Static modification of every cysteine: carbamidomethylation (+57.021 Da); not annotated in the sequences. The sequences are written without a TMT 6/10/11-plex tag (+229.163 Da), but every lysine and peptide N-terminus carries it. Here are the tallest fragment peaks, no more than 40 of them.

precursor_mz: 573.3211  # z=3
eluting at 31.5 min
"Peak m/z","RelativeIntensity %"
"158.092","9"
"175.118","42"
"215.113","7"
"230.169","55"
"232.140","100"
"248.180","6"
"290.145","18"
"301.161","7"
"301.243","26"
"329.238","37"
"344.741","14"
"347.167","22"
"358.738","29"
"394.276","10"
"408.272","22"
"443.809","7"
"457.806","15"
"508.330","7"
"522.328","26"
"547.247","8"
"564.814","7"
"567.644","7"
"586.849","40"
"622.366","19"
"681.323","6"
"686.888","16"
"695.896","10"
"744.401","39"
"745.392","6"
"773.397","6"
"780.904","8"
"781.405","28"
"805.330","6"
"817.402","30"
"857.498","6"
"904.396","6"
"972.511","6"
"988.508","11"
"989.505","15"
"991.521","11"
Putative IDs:
1. KEVVEEAENGR - 0.99
Theoretical neutral mass: 1716.9412 Da; Precursor mass error: +0.2 ppm; Intensity explained: 52%; Backbone bonds with an ion: 9 of 10; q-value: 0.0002; Observed mass: 1716.941 Da
Ions assigned:
y1-NH3 158.092
y1 175.118
y2-NH3 215.113
tag ion 230.169
y2 232.140
b2(2+) 358.738
b3(2+) 408.272
b4(2+) 457.806
b5(2+) 522.328
parent-NH3(3+) 567.644
b6(2+) 586.849
b7(2+) 622.366
b8(2+) 686.888

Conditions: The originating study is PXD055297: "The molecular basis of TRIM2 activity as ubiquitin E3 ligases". Species in the dataset: Homo sapiens and Mus musculus. The sample: method: TMT isobaric labelling, high pH reversed-phase fractionation, nanoLC-MS/MS DDA; fraction: fraction 7. Proteolysis was carried out with trypsin. Fragmentation was carried out by HCD.